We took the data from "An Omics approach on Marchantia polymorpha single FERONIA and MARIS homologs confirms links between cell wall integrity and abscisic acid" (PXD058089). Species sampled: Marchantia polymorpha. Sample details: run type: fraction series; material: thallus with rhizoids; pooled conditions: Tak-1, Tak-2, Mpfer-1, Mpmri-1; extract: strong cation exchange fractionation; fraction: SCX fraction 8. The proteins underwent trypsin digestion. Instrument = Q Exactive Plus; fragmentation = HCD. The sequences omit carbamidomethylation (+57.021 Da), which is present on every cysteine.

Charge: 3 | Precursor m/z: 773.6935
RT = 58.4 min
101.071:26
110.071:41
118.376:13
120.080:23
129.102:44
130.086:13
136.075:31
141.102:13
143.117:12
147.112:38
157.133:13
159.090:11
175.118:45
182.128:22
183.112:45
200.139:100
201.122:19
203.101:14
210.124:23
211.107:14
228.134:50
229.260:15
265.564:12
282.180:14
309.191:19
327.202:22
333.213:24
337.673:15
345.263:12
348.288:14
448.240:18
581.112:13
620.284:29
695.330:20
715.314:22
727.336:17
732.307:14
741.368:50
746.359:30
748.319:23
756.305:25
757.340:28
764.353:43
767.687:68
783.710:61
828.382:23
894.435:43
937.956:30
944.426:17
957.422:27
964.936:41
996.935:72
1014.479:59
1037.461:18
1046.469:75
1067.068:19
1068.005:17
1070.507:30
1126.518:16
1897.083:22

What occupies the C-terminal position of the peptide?
Residue: lysine (K).

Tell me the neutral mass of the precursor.
By the relation M = (m/z − 1.00728) × 3, M is 2318.059 Da.

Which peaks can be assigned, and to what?
mz,ion
101.071,a1
110.071,Imm-H
129.102,y1-H2O
130.086,y1-NH3
136.075,Imm-Y
147.112,y1
200.139,a2
210.124,b2-H2O
211.107,b2-NH3
228.134,b2
309.191,b3-H2O
327.202,b3
333.213,y3
448.240,y4
620.284,y6
727.336,y13++
746.359,b13++
757.340,y7
767.687,p-H2O+++
828.382,y8
944.426,y17-H2O++
957.422,y9
964.936,y18-CH4SO++
996.935,y18++
1014.479,y19-CH4SO++
1037.461,b19++
1046.469,y19++
1070.507,y10

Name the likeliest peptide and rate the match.
QVVSGTMYHM[+15.9949]VIEAHGDDSVK, probability 95%

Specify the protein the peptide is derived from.
Cysteine proteinase inhibitor (AXG93_1713s1030, A0A176VSA5), residues 293 to 313 (not unique: other genes encoding it, 1).

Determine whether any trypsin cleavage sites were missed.
It has none.

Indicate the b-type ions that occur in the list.
b2, b3, b13 and b19.